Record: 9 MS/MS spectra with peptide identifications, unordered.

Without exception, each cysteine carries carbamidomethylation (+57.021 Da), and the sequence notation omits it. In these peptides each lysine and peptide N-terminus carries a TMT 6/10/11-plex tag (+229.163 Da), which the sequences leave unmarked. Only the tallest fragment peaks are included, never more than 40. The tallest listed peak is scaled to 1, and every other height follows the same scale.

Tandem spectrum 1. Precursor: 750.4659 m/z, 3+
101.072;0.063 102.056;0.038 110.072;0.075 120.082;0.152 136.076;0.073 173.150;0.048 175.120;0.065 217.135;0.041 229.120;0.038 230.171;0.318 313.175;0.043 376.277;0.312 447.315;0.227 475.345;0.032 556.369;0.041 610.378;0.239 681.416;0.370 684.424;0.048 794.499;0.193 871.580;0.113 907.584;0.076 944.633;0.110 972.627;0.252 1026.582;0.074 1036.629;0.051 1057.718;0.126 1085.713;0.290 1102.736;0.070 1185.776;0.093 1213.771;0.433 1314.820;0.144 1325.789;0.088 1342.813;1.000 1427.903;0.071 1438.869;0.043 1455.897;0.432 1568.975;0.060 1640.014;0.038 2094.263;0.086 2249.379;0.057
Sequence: VKANTLQELIAYAK 99%
Peak annotations:
- Q immonium, 101.072
- E immonium, 102.056
- Y immonium, 136.076
- cleaved tag, 230.171
- y_1, 376.277
- y_2, 447.315
- y_3, 610.378
- y_4, 681.416
- y_5, 794.499
- b_4, 871.580
- y_6, 907.584
- a_5, 944.633
- b_5, 972.627
- y_7, 1036.629
- a_6, 1057.718
- b_6, 1085.713
- a_7, 1185.776
- b_7, 1213.771
- a_8, 1314.820
- b_8-NH3, 1325.789
- b_8, 1342.813
- a_9, 1427.903
- b_9-NH3, 1438.869
- b_9, 1455.897
- b_10, 1568.975
- b_11, 1640.014
- parent, 2249.379

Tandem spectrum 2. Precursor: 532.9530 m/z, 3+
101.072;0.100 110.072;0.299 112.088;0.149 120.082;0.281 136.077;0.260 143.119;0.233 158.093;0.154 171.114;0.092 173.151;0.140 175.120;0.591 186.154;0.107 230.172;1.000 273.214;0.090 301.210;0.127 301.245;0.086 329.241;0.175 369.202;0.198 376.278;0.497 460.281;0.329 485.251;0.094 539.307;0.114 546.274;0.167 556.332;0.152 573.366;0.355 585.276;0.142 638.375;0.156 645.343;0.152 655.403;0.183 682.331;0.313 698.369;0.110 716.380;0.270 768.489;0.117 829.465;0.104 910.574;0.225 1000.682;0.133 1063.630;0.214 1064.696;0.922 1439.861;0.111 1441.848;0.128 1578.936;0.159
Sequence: VMLLGGDPTDGHR 99%
Peak annotations:
- H immonium, 110.072
- R-NH3 immonium, 112.088
- y_1-NH3, 158.093
- y_1, 175.120
- cleaved tag, 230.172
- a_1, 301.245
- b_1, 329.241
- y_3, 369.202
- b_2, 460.281
- b_3, 573.366
- y_5, 585.276
- y_6, 682.331

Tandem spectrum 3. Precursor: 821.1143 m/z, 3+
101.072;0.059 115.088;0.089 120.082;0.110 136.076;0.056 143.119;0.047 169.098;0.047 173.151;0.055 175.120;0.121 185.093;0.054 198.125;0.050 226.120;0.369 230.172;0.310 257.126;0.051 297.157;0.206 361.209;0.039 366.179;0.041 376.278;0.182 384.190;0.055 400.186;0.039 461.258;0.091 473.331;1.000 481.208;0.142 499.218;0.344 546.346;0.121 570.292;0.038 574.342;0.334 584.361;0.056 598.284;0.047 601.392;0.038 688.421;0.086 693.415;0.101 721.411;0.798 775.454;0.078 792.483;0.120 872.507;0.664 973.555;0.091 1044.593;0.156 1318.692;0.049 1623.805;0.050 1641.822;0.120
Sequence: SSGIFVPQASDVATPSSQPK 99%
Peak annotations:
- Q immonium, 101.072
- F immonium, 120.082
- int(PS), 185.093
- int(PQ-CO), 198.125
- int(PQ), 226.120
- cleaved tag, 230.172
- int(PQA), 297.157
- y_1, 376.278
- int(PQAS), 384.190
- int(PSSQ), 400.186
- b_3, 461.258
- y_2, 473.331
- int(PQASD), 499.218
- a_4, 546.346
- b_4, 574.342
- y_3-NH3, 584.361
- int(PQASDV), 598.284
- y_3, 601.392
- y_4, 688.421
- a_5, 693.415
- b_5, 721.411
- y_5, 775.454
- y_6, 872.507
- y_7, 973.555
- y_8, 1044.593
- b_11, 1318.692

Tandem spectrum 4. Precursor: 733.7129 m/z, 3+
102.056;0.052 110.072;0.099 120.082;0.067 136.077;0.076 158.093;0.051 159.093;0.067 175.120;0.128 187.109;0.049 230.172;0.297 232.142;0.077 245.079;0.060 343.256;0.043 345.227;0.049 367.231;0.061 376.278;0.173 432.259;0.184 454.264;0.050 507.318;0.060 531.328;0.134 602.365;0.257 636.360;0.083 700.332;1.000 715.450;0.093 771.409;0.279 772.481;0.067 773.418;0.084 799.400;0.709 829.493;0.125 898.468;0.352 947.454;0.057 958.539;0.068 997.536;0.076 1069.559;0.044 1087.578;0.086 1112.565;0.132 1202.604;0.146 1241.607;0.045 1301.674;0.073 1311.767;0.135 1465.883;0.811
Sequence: HSMDVVVDEENLAVSIGR 99%
Peak annotations:
- E immonium, 102.056
- H immonium, 110.072
- y_1-NH3, 158.093
- y_1, 175.120
- int(VS), 187.109
- cleaved tag, 230.172
- y_2, 232.142
- int(DE), 245.079
- y_3, 345.227
- b_1, 367.231
- y_4, 432.259
- b_2, 454.264
- y_5, 531.328
- y_6, 602.365
- b_4, 700.332
- y_7, 715.450
- a_5, 771.409
- b_5, 799.400
- y_8, 829.493
- b_6, 898.468
- y_9, 958.539
- b_7, 997.536
- y_10-H2O, 1069.559
- y_10, 1087.578
- b_8, 1112.565
- y_11, 1202.604
- b_9, 1241.607
- y_12, 1301.674

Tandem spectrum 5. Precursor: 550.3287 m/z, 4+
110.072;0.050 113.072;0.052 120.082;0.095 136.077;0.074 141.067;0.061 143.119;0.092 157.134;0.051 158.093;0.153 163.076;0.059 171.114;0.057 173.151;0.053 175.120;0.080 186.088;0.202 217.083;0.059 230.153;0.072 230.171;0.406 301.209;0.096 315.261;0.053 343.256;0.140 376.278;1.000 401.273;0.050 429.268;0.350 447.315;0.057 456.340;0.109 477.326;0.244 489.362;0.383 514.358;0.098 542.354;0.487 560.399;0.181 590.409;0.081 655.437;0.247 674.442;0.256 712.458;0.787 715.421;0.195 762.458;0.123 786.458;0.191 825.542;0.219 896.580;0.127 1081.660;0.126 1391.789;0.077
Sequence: AQILGLANAGGDTINAIK 99%
Peak annotations:
- int(LG-CO), 143.119
- int(AN-CO), 158.093
- int(LG), 171.114
- int(AN), 186.088
- int(DT), 217.083
- cleaved tag, 230.171
- b_1, 301.209
- y_1, 376.278
- a_2, 401.273
- b_2, 429.268
- y_2, 489.362
- a_3, 514.358
- b_3, 542.354
- y_3, 560.399
- b_4, 655.437
- y_4, 674.442
- b_5, 712.458
- b_6, 825.542
- b_7, 896.580
- b_9, 1081.660

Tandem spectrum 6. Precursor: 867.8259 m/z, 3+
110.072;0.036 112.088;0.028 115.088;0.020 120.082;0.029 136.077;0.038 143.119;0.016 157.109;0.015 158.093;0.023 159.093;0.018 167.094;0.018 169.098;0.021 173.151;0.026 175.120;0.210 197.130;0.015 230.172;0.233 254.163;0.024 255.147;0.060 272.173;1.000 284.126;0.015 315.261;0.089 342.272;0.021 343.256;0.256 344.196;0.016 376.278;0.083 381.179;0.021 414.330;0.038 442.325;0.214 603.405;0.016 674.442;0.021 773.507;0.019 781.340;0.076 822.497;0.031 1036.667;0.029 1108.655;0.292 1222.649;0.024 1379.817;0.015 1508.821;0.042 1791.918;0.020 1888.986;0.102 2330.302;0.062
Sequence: IVPPADSPTDPALRPFVVIDPR 90%
Peak annotations:
- R-NH3 immonium, 112.088
- F immonium, 120.082
- y_1-H2O, 157.109
- y_1-NH3, 158.093
- int(PA), 169.098
- y_1, 175.120
- int(VP), 197.130
- cleaved tag, 230.172
- y_2-H2O, 254.163
- y_2-NH3, 255.147
- y_2, 272.173
- int(PAD), 284.126
- a_1, 315.261
- b_1, 343.256
- int(PFV), 344.196
- int(PPAD), 381.179
- a_2, 414.330
- b_2, 442.325
- b_6, 822.497
- b_10, 1222.649
- y_12, 1379.817
- b_20, 2330.302

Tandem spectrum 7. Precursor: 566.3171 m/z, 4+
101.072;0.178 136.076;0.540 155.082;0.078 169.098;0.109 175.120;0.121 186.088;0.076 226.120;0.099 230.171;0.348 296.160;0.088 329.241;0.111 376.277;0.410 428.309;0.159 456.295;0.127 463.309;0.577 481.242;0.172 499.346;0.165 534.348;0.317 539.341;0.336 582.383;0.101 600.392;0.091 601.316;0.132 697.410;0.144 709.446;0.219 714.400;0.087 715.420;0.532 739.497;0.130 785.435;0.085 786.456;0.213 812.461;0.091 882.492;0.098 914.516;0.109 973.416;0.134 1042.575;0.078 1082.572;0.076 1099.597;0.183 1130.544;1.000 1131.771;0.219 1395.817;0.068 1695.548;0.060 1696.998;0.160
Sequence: VVATDAQQGPALANYASK 99%
Peak annotations:
- Q immonium, 101.072
- Y immonium, 136.076
- int(GP), 155.082
- int(PA), 169.098
- int(QG), 186.088
- int(GPA), 226.120
- cleaved tag, 230.171
- b_1, 329.241
- y_1, 376.277
- b_2, 428.309
- y_2, 463.309
- b_3, 499.346
- y_3, 534.348
- b_4-H2O, 582.383
- b_4, 600.392
- y_4, 697.410
- b_5, 715.420
- b_6, 786.456
- y_6, 882.492
- b_7, 914.516
- b_8, 1042.575
- b_9-NH3, 1082.572
- b_9, 1099.597

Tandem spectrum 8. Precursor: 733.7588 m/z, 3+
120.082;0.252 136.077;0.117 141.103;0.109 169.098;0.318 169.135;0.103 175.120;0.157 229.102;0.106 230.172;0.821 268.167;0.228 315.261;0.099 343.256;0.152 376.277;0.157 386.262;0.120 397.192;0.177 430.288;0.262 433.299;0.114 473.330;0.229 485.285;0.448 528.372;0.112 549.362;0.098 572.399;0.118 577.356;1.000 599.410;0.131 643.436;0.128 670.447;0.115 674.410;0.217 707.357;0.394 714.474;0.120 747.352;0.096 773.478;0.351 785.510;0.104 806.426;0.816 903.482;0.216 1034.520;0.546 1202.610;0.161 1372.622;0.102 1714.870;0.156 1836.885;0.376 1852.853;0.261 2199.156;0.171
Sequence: GSGFEVPMPAVLAAAVKP 99%
Peak annotations:
- F immonium, 120.082
- cleaved tag, 230.172
- int(PAV), 268.167
- int(PMPA), 397.192
- y_2, 473.330
- int(AVK), 528.372
- y_3, 572.399
- int(AAVK), 599.410
- y_4, 643.436
- b_5, 707.357
- y_5, 714.474
- y_6, 785.510
- b_6, 806.426
- b_7, 903.482
- b_8, 1034.520
- b_10, 1202.610

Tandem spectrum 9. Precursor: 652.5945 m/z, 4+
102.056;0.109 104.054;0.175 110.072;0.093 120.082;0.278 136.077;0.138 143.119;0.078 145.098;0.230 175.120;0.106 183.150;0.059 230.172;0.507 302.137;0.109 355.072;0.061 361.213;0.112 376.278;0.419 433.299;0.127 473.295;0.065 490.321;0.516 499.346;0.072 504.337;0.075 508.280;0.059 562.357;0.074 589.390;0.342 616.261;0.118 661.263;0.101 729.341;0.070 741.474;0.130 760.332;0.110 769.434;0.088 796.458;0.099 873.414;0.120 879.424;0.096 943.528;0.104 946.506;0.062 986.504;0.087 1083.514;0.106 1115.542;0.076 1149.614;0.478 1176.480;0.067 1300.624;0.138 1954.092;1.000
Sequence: VFCGGEFGIPLPSAPTEDAGK 90%
Peak annotations:
- E immonium, 102.056
- F immonium, 120.082
- cleaved tag, 230.172
- y_1, 376.278
- y_2, 433.299
- y_3, 504.337
- b_6, 879.424
- y_7, 946.506
- y_18 2+, 986.504
- b_8, 1083.514

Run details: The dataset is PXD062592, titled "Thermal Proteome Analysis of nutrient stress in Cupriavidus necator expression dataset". Material from Cupriavidus necator H16 was analysed. Proteolytic enzyme: trypsin. Measurements were performed with Q Exactive as the instrument. The software merged each recognised isotope cluster into one peak at charge 1.